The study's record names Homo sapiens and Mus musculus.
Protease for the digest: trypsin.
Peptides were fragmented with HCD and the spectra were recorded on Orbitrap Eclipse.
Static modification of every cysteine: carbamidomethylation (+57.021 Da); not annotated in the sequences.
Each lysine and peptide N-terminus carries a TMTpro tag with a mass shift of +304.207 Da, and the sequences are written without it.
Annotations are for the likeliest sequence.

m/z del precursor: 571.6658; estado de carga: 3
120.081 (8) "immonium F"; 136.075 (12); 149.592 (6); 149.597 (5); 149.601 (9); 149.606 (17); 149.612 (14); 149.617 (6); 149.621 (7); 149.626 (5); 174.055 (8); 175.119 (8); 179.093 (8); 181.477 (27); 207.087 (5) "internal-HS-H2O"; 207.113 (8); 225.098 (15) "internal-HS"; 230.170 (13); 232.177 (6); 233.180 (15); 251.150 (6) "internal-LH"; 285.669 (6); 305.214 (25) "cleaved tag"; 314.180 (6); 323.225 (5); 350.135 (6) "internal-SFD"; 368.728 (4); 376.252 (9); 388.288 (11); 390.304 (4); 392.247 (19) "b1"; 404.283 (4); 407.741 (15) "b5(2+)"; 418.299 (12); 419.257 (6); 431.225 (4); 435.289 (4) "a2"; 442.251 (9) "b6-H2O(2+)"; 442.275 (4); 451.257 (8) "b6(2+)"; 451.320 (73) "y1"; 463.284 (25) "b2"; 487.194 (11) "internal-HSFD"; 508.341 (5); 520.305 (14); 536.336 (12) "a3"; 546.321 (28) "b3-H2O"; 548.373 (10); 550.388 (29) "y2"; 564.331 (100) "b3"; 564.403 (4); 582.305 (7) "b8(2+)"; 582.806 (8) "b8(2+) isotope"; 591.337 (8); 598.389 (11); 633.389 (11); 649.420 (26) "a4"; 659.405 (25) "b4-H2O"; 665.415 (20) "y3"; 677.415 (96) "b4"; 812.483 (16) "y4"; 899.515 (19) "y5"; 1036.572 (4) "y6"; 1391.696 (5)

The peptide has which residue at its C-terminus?
K = lysine.

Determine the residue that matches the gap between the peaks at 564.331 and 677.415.
Delta = 113.084; match: leucine or isoleucine (L/I) (residue mass 113.084).

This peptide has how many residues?
Residue count: 10.

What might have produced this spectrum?
SATLHSFDVK, 0.99